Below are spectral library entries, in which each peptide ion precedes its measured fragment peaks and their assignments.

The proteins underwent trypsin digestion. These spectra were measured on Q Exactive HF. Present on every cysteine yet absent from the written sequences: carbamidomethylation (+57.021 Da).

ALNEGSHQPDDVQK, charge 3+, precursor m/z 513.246
120.081: I = 101 / 129.102: I = 194 "y1-H2O" / 130.086: I = 77 "y1-NH3" / 136.076: I = 336 / 147.113: I = 139 "y1"
157.134: I = 999 "a2" / 185.128: I = 242 "b2" / 216.098: I = 78 "internal-NE-CO" / 228.134: I = 96 "internal-LN" / 235.119: I = 69
240.134: I = 59 / 244.093: I = 85 "internal-NE" / 257.160: I = 82 "y2-H2O" / 258.145: I = 126 "y2-NH3" / 266.125: I = 64 "internal-HQ"
275.130: I = 80 / 275.171: I = 125 "y2" / 280.911: I = 66 / 283.144: I = 419 / 284.135: I = 72
298.922: I = 392 / 299.172: I = 60 "b3" / 305.182: I = 62 / 311.139: I = 267 / 323.656: I = 72
358.888: I = 80 / 359.176: I = 68 / 362.859: I = 75 / 374.240: I = 101 "y3" / 374.903: I = 68
376.899: I = 780 / 380.871: I = 123 / 395.167: I = 61 / 410.177: I = 68 "internal-GSHQ" / 438.842: I = 119
440.839: I = 72 / 473.303: I = 73 / 473.796: I = 57 / 483.736: I = 104 "y8++" / 489.267: I = 110 "y4"
521.210: I = 58 / 525.205: I = 81 / 539.220: I = 61 / 542.233: I = 86 / 549.254: I = 143
555.761: I = 126 "y10++" / 611.280: I = 167 "y11-H2O++" / 620.283: I = 100 "y11++" / 625.777: I = 64 / 636.235: I = 65
646.305: I = 305 / 653.263: I = 206 / 659.797: I = 58 / 660.284: I = 90 / 668.792: I = 272 "y12-NH3++"
677.304: I = 665 "y12++" / 701.345: I = 551 "y6" / 717.344: I = 234 / 734.347: I = 81 / 812.380: I = 110 "y7-NH3"
864.408: I = 59 / 980.368: I = 104 / 1079.439: I = 92 / 1208.509: I = 56
P(correct): 99%

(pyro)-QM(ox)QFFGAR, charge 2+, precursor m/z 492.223
120.081: I = 267 "immonium F" / 129.102: I = 309 / 136.076: I = 136 / 140.143: I = 69 / 141.102: I = 108
147.113: I = 63 / 157.134: I = 73 / 158.092: I = 92 "y1-NH3" / 167.082: I = 268 / 169.097: I = 141
174.160: I = 150 / 175.119: I = 302 "y1" / 183.149: I = 66 / 195.076: I = 404 "b2-CH4SO" / 205.097: I = 53 "internal-FG"
230.129: I = 57 / 231.113: I = 79 / 246.156: I = 80 "y2" / 248.139: I = 74 "internal-QF-CO" / 259.074: I = 510 "b2"
276.101: I = 174 "internal-M(ox)Q" / 276.134: I = 63 "internal-QF" / 282.181: I = 97 / 286.151: I = 91 "y3-NH3" / 303.160: I = 57
303.177: I = 736 "y3" / 318.180: I = 65 / 323.135: I = 141 "b3-CH4SO" / 345.169: I = 57 / 349.165: I = 53
354.185: I = 149 / 359.137: I = 61 "a3" / 363.180: I = 111 / 373.165: I = 190 / 377.160: I = 56
387.133: I = 772 "b3" / 387.157: I = 53 / 391.175: I = 377 / 410.242: I = 66 / 419.169: I = 477
419.729: I = 59 / 424.223: I = 61 / 425.183: I = 66 / 428.261: I = 154 / 433.219: I = 56 "y4-NH3"
437.182: I = 118 / 442.733: I = 57 / 450.246: I = 999 "y4" / 451.711: I = 125 / 456.728: I = 66
457.265: I = 108 / 473.174: I = 69 / 473.348: I = 65 / 489.179: I = 86 / 506.207: I = 74 "a4"
534.200: I = 124 "b4" / 555.288: I = 78 / 575.331: I = 151 / 597.314: I = 529 "y5" / 686.361: I = 65
703.389: I = 176 / 708.345: I = 284 "y6-NH3" / 725.373: I = 339 "y6" / 816.471: I = 112
P(correct): 99%

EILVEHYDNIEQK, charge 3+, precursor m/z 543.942
120.081: I = 148 / 129.066: I = 150 / 129.102: I = 893 "y1-H2O" / 130.086: I = 117 "y1-NH3" / 136.076: I = 184 "immonium Y"
147.113: I = 231 "y1" / 173.128: I = 166 / 174.160: I = 377 / 175.119: I = 173 / 183.113: I = 128
185.165: I = 316 / 187.107: I = 192 / 197.128: I = 569 / 201.123: I = 356 / 213.160: I = 135
215.139: I = 654 "a2" / 229.118: I = 283 / 243.134: I = 178 "b2" / 249.098: I = 223 / 249.159: I = 179
257.160: I = 127 "y2-H2O" / 258.144: I = 265 "y2-NH3" / 267.107: I = 242 / 275.171: I = 256 "y2" / 312.155: I = 197
330.166: I = 143 / 338.206: I = 248 "b3-H2O" / 366.177: I = 166 "internal-VEH" / 386.204: I = 211 "y3-H2O" / 395.203: I = 145
404.214: I = 155 "y3" / 468.772: I = 168 / 473.249: I = 686 / 486.257: I = 109 / 495.258: I = 129
500.771: I = 387 / 510.231: I = 110 / 518.307: I = 236 / 523.748: I = 769 "y8++" / 550.305: I = 388
567.840: I = 555 / 570.750: I = 132 / 579.264: I = 444 "y9-H2O++" / 588.269: I = 437 "y9++" / 599.839: I = 999
617.374: I = 162 / 631.339: I = 137 "y5" / 637.803: I = 716 "y10++" / 649.373: I = 236 / 667.898: I = 332
694.345: I = 665 "y11++" / 699.897: I = 388 / 725.411: I = 144 / 725.911: I = 175 / 744.327: I = 149
746.367: I = 224 "y6" / 748.906: I = 116 / 757.412: I = 243 / 793.418: I = 117 / 801.351: I = 465
871.391: I = 258 / 909.428: I = 472 "y7" / 1000.438: I = 128 / 1046.485: I = 167 "y8"
P(correct): 99%

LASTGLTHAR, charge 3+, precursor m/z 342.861
120.081: I = 216 / 127.087: I = 48 / 129.053: I = 52 / 129.102: I = 161 / 130.050: I = 57
130.134: I = 47 / 131.082: I = 126 "internal-AS-CO" / 136.076: I = 466 / 143.082: I = 144 / 143.118: I = 72
157.084: I = 74 / 157.134: I = 413 "a2" / 159.076: I = 58 "internal-AS" / 161.092: I = 170 "internal-ST-CO" / 163.075: I = 99
171.077: I = 91 "internal-ST-H2O" / 175.119: I = 224 "y1" / 185.128: I = 142 "b2" / 189.087: I = 83 "internal-ST" / 191.118: I = 59
192.111: I = 86 "y3++" / 195.088: I = 58 / 216.900: I = 49 / 228.098: I = 124 "internal-STG-H2O" / 235.119: I = 80
238.664: I = 47 / 239.114: I = 71 "internal-TH" / 242.113: I = 63 / 242.635: I = 97 "y4++" / 246.108: I = 46 "internal-STG"
246.155: I = 120 "y2" / 251.151: I = 55 / 275.130: I = 113 / 284.135: I = 86 / 286.282: I = 46
299.177: I = 63 "y5++" / 310.887: I = 103 / 318.682: I = 94 "y6-H2O++" / 323.657: I = 109 / 323.887: I = 71
325.212: I = 160 / 325.835: I = 57 / 325.869: I = 59 / 327.688: I = 193 "y6++" / 331.197: I = 70
334.205: I = 102 / 334.226: I = 58 / 369.206: I = 261 "y7-H2O++" / 378.212: I = 226 "y7++" / 383.216: I = 295 "y3"
404.213: I = 56 / 412.724: I = 51 "y8-H2O++" / 417.713: I = 51 / 421.727: I = 208 "y8++" / 448.240: I = 69 "y9-H2O++"
457.245: I = 50 "y9++" / 457.746: I = 60 / 484.263: I = 806 "y4" / 550.563: I = 53 / 597.344: I = 157 "y5"
619.327: I = 47 / 654.368: I = 999 "y6" / 755.416: I = 224 "y7" / 763.291: I = 51
P(correct): 99%

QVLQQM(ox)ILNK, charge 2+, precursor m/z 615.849
129.102: I = 815 "y1-H2O" / 130.086: I = 194 "y1-NH3" / 136.076: I = 149 / 147.113: I = 267 "y1" / 155.118: I = 98
174.160: I = 199 / 175.119: I = 82 / 182.129: I = 320 / 183.113: I = 545 / 187.144: I = 218
200.139: I = 999 "a2" / 210.123: I = 300 "b2-H2O" / 211.108: I = 110 "b2-NH3" / 215.139: I = 86 / 226.118: I = 219
228.134: I = 511 "b2" / 242.150: I = 291 "internal-LQ" / 244.129: I = 188 "y2-NH3" / 257.124: I = 87 "internal-QQ" / 261.155: I = 700 "y2"
323.208: I = 152 "b3-H2O" / 324.192: I = 253 "b3-NH3" / 341.218: I = 300 "b3" / 363.683: I = 162 / 372.158: I = 110
374.240: I = 426 "y3" / 387.132: I = 145 / 404.159: I = 81 "internal-QQM(ox)" / 436.736: I = 126 / 451.266: I = 129 "b4-H2O"
472.222: I = 82 / 484.766: I = 141 / 487.324: I = 250 "y4" / 500.218: I = 94 / 502.283: I = 100 "y8++"
517.243: I = 105 "internal-LQQM(ox)" / 566.331: I = 85 / 570.362: I = 108 "y5-CH4SO" / 574.843: I = 564 / 580.311: I = 120 "b5-NH3"
597.299: I = 127 / 598.339: I = 156 / 606.843: I = 681 "precursor-H2O++" / 630.330: I = 133 / 634.359: I = 350 "y5"
681.393: I = 135 / 698.420: I = 179 "y6-CH4SO" / 726.359: I = 166 "b6-H2O" / 727.344: I = 300 "b6-NH3" / 745.390: I = 227 "y6-NH3"
762.418: I = 490 "y6" / 809.451: I = 186 / 815.357: I = 85 / 826.476: I = 141 "y7-CH4SO" / 839.447: I = 193 "b7-H2O"
873.449: I = 245 "y7-NH3" / 888.527: I = 108 / 890.476: I = 359 "y7" / 939.561: I = 516 "y8-CH4SO" / 952.527: I = 125 "b8-H2O"
1003.559: I = 732 "y8" / 1015.402: I = 86 / 1045.414: I = 106 / 1132.443: I = 185
P(correct): 99%